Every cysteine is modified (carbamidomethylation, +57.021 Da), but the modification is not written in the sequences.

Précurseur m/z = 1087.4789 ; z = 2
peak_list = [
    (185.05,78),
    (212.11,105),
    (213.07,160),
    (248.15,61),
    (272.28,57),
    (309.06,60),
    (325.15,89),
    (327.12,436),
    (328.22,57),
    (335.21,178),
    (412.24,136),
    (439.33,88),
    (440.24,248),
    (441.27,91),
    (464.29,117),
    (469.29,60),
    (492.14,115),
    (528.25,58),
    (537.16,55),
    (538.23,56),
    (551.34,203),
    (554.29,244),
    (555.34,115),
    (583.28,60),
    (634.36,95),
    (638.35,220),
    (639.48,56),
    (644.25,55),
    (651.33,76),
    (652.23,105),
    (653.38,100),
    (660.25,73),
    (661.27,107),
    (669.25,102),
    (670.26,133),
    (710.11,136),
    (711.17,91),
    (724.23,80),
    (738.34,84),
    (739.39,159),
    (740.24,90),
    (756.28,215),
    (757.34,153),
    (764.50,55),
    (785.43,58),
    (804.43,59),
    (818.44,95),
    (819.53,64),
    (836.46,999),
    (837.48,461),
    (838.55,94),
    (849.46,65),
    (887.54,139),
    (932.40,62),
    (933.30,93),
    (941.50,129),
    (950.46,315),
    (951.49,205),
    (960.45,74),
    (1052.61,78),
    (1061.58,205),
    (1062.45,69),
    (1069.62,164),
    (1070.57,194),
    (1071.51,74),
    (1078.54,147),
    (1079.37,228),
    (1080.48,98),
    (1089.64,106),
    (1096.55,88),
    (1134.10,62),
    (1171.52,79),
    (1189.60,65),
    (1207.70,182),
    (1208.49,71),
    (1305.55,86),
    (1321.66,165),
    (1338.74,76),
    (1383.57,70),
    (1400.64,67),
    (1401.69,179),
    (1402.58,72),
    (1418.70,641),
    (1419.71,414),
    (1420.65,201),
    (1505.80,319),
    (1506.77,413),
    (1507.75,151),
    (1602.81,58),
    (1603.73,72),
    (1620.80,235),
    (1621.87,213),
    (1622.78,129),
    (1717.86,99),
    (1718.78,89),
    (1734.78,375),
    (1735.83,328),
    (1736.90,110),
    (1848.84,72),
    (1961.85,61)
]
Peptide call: DPNLNDSPNEQNPTSSESTK
P(correct): 0.99
Molecular formula: C86H136N26O40; Monoisotopic mass: 2172.9407 Da; Intensity explained: 66%; Neutral mass: 2172.943 Da; Order not shown by the fragments: D1-P2, T19-K20
Ions assigned:
m/z 185.05: a2
m/z 213.07: b2
m/z 248.15: y2
m/z 309.06: b3-H2O
m/z 327.12: b3
m/z 335.21: y3
m/z 412.24: a4
m/z 440.24: b4
m/z 441.27: b4 iso1
m/z 464.29: y4
m/z 537.16: b5-NH3
m/z 551.34: y5
m/z 554.29: b5
m/z 555.34: b5 iso1
m/z 638.35: y6
m/z 639.48: y6 iso1
m/z 651.33: b6-H2O
m/z 652.23: b6-NH3
m/z 661.27: y12++
m/z 669.25: b6
m/z 710.11: y13++
m/z 738.34: b7-H2O
m/z 739.39: y7
m/z 740.24: y7 iso1
m/z 756.28: b7
m/z 818.44: y8-H2O
m/z 819.53: y8-H2O iso1
m/z 836.46: y8
m/z 837.48: y8 iso1
m/z 932.40: y9-H2O
m/z 950.46: y9
m/z 951.49: y9 iso1
m/z 1061.58: y10-NH3
m/z 1062.45: y10-NH3 iso1
m/z 1096.55: b10
m/z 1189.60: y11-H2O
m/z 1207.70: y11
m/z 1321.66: y12
m/z 1338.74: b12
m/z 1400.64: y13-H2O
m/z 1401.69: y13-NH3
m/z 1402.58: y13-NH3 iso1
m/z 1418.70: y13
m/z 1419.71: y13 iso1
m/z 1505.80: y14
m/z 1602.81: y15-H2O
m/z 1603.73: y15-NH3
m/z 1620.80: y15
m/z 1621.87: y15 iso1
m/z 1734.78: y16
m/z 1735.83: y16 iso1
m/z 1961.85: y18

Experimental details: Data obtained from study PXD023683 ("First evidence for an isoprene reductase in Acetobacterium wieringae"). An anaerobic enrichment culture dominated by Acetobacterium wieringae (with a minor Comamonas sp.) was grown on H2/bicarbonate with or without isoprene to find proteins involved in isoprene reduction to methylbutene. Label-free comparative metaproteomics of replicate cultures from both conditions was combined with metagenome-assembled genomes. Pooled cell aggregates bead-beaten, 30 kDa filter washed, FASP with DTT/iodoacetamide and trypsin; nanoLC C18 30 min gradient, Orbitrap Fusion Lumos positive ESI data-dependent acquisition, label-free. Recorded for this sample: organism: enrichment culture (Acetobacterium wieringae and Comamonas sp.); material: cells; medium: H2/bicarbonate minimal medium; treatment: isoprene; time: 10 days. The sample was digested using trypsin. Acquired on Orbitrap Fusion Lumos with HCD. Fragments were measured at unit resolution, so match them within 0.5 m/z.